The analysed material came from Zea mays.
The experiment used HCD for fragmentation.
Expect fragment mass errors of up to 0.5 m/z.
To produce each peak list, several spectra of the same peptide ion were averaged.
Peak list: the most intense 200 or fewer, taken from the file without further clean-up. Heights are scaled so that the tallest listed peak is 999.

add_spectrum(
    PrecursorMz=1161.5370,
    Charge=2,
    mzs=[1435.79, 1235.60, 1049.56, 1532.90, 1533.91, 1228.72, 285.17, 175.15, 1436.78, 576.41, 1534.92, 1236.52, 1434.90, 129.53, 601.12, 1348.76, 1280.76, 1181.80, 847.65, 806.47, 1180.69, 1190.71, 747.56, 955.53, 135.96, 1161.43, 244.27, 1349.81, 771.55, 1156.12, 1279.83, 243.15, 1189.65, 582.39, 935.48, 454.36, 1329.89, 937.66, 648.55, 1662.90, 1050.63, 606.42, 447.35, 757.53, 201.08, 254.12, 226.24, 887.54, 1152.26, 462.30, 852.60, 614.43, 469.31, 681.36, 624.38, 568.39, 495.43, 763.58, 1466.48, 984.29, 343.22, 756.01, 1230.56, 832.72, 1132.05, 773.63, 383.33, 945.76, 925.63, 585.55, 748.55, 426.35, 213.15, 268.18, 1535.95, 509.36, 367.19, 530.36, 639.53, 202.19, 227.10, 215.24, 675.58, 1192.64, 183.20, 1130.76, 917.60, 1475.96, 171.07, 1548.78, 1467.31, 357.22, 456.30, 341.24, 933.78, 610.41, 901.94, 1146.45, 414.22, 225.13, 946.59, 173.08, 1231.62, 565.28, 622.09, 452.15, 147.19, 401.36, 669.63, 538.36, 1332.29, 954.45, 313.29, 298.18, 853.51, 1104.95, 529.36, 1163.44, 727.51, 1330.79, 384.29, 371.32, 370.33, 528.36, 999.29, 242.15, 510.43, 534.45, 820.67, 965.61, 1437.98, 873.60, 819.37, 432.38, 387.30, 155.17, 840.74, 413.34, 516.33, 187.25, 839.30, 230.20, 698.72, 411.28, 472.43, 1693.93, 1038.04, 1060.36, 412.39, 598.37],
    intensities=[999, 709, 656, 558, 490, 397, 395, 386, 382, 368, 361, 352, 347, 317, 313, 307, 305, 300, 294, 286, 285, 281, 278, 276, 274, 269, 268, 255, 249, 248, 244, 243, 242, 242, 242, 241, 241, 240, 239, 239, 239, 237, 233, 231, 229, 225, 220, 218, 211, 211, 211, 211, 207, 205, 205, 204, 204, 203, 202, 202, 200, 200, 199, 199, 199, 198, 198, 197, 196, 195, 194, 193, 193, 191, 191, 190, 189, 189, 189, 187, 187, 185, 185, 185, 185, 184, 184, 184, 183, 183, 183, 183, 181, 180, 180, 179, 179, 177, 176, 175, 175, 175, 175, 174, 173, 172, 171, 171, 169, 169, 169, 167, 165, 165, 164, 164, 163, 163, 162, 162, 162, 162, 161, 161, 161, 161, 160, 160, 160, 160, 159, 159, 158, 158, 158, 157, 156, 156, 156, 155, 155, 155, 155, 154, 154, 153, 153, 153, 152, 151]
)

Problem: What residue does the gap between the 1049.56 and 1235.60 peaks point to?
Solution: Between the peaks lies a gap of 186.04, matching tryptophan (W), for which the residue mass is 186.08.

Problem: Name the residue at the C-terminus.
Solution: R, arginine.

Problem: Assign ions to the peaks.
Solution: 175.15: y1, 462.30: y4, 576.41: y5, 806.47: y7, 935.48: y8, 1049.56: y9, 1235.60: y10, 1348.76: y11, 1435.79: y12, 1548.78: y13, 1662.90: y14, 202.19: b2, 887.54: b8, 387.30: y3-18, 285.17: b3-18, 1050.63: y9 isotope, 1236.52: y10 isotope, 1349.81: y11 isotope, 1436.78: y12 isotope

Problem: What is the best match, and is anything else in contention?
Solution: {"NSTVEENLSLWNEMVNGTER": 0.99}

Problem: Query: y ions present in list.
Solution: y1, y4, y5, y7, y8, y9, y10, y11, y12, y13 and y14.

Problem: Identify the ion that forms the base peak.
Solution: The ion at m/z 1435.79 is y12, corresponding to the last 12 residues (SLWNEMVNGTER), charge 1+.

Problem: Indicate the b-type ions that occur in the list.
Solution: b2 and b8.